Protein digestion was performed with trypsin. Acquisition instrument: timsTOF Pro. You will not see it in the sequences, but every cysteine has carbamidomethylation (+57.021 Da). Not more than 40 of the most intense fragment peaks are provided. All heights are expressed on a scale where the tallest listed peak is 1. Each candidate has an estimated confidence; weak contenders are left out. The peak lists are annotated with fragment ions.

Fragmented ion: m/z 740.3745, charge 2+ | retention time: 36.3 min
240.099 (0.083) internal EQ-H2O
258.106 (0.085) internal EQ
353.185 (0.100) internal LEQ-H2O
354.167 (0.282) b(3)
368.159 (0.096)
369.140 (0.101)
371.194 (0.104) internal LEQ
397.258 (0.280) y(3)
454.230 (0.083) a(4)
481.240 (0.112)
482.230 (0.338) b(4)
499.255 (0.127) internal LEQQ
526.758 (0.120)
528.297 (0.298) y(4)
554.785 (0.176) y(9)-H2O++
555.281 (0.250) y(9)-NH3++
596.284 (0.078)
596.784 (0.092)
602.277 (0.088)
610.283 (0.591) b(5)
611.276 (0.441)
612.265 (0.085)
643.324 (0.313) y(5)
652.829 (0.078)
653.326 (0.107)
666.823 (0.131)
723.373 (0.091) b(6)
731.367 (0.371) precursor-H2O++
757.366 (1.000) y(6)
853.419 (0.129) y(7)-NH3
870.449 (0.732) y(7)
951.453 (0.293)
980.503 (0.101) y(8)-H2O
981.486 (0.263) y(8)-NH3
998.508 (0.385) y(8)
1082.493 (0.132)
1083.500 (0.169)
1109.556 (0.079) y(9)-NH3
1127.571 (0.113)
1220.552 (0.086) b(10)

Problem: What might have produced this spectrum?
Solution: [Gln->pyro-Glu]-QLEQQLNDMHIK, 0.90

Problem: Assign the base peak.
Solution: m/z 757.366 = y(6); the last 6 residues (NDMHIK), charge 1+.

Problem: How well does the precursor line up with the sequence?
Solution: That is an error of +10.6 ppm, since the calculated m/z is 740.3667.

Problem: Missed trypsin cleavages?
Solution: Missed cleavages: none.

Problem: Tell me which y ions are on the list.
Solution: y3, y4, y5, y6, y7 and y8.